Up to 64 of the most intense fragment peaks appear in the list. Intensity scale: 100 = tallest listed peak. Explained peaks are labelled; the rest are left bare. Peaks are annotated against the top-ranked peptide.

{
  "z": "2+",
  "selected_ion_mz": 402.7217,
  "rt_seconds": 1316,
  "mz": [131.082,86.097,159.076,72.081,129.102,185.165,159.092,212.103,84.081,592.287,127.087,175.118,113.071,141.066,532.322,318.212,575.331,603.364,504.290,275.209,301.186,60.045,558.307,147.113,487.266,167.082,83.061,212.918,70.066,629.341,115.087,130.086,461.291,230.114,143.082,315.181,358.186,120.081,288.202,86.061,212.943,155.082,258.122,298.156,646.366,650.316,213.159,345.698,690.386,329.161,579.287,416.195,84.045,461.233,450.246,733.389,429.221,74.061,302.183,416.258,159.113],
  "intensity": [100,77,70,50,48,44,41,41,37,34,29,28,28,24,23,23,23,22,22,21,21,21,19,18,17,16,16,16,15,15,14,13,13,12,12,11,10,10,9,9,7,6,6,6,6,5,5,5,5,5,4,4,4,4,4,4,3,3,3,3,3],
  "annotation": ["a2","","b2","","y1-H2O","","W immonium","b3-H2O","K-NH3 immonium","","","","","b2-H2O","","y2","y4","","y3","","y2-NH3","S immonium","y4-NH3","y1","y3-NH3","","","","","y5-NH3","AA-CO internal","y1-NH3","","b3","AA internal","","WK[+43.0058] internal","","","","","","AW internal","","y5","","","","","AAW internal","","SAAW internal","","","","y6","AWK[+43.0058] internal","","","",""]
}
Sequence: ASAAWK[+43.0058]K (confidence 90%)
Molecular formula: C36H57N11O10
Precursor mass error: -0.2 ppm
Share of listed intensity explained: 54%
Organism: Dreissena polymorpha
Residues whose order the peaks leave open: none

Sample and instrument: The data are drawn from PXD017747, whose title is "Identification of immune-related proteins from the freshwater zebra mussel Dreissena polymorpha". Derived from Dreissena polymorpha. The peptides result from digestion with trypsin. The data come from Q Exactive HF.